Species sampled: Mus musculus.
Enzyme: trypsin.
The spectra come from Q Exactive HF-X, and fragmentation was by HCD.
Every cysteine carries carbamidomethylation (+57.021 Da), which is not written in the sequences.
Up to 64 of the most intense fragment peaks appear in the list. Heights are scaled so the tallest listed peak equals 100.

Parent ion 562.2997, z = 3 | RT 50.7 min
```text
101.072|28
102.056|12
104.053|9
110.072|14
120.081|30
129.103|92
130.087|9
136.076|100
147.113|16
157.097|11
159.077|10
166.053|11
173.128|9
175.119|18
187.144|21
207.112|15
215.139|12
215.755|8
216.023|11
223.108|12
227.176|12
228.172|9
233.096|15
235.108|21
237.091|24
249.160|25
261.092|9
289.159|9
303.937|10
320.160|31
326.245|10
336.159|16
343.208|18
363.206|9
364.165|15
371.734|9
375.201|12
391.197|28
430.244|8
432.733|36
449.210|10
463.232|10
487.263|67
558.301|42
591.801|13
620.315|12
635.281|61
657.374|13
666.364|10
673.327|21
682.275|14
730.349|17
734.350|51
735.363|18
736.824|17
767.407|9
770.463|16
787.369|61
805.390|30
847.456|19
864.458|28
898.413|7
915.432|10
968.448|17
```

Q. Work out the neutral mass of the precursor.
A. By the relation M = (m/z − 1.00728) × 3, M is 1683.877 Da.

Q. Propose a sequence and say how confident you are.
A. VKAFGPGLQGGN(deam)AGSPAR
Probability: 99%

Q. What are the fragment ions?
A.
175.119	y1
343.208	y3
430.244	y4
487.263	y5
558.301	y6
673.327	y7
730.349	y8
787.369	y9
915.432	y10
591.801	y13^2
620.315	y14^2
228.172	b2
657.374	b7
770.463	b8
207.112	y4-NH3^2
898.413	y10-NH3
449.210	y10-H2O^2
101.072	immonium Q
120.081	immonium F

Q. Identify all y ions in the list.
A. y1, y3, y4, y5, y6, y7, y8, y9, y10, y13 and y14.

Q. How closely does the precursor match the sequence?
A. theoretical_mz=562.2970; error=+4.7 ppm.

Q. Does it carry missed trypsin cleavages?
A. Missed sites: 1, after K2.

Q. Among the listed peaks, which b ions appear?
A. b2, b7 and b8.